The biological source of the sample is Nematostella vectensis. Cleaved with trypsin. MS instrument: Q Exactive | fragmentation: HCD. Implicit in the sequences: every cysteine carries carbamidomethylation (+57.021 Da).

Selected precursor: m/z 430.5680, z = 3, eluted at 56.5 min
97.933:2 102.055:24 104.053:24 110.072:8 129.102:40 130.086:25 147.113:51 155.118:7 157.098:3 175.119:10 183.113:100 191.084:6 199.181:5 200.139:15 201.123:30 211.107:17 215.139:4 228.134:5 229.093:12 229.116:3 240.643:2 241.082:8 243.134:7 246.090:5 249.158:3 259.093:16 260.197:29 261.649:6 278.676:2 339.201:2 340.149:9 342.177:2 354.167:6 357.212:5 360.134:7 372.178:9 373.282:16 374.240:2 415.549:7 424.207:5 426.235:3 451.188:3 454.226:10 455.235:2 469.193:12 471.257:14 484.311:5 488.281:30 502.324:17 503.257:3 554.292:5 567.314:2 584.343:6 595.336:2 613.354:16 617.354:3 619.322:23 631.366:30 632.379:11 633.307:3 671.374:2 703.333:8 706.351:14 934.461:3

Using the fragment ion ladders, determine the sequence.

The precursor is at m/z 430.5680, its charge is 3+, and its neutral mass is 1288.682 Da.

y series (read from the C-terminus; start 19.018, water plus a proton):
y1 147.113: +128.095 = K
y2 260.197: +113.084 = L/I
y3 374.240: +114.043 = N
y4 488.281: +114.041 = N
y5 619.322: +131.041 = M
y6 706.351: +87.029 = S
y8 934.461: +228.110 = a gap that fits D + L/I, or E + V, or M + P (order open)
The last y ion falls 355.23 short of MH+, which corresponds to an unresolved gap

b series from the N-terminal end, starting value H+ (1.007):
b2 228.134: +227.127 = a gap that fits A + R, or L/I + N, or Q + V (order open)
b4 471.257: +243.123 = a gap that fits D + K, or R + S (order open)
b5 584.343: +113.086 = L/I
b6 671.374: +87.031 = S

Between the cleavages of b 228.134 and y 934.461, by the precursor mass: 128.10 = K
Between the cleavages of b 471.257 and y 934.461, by the precursor mass: 115.02 = D

So far the sequence reads (227.127 Da)KDLSMNNLK, with masses in place of the unread parts. Read L as L or I.

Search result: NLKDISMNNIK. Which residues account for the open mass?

227.127 Da is NL, whose residues add up to 227.127.
Calculated mass 1288.681 Da; observed 1288.682 Da.

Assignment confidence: 99%
Labelled peaks:
| m/z | ion |
|---|---|
| 147.11 | y1 |
| 129.10 | y1-H2O |
| 488.28 | y4 |
| 260.20 | y2 |
| 130.09 | y1-NH3 |
| 104.05 | immonium M |
| 619.32 | y5 |
| 211.11 | b2-NH3 |
| 200.14 | a2 |
| 706.35 | y6 |
| 471.26 | b4 |
| 454.23 | b4-NH3 |
| 360.13 | internal MNN |
| 584.34 | b5 |
| 228.13 | b2 |
| 357.21 | y3-NH3 |
| 934.46 | y8 |
| 339.20 | b3-NH3 |
| 567.31 | b5-NH3 |
| 342.18 | internal NNI |
| 671.37 | b6 |
| 374.24 | y3 |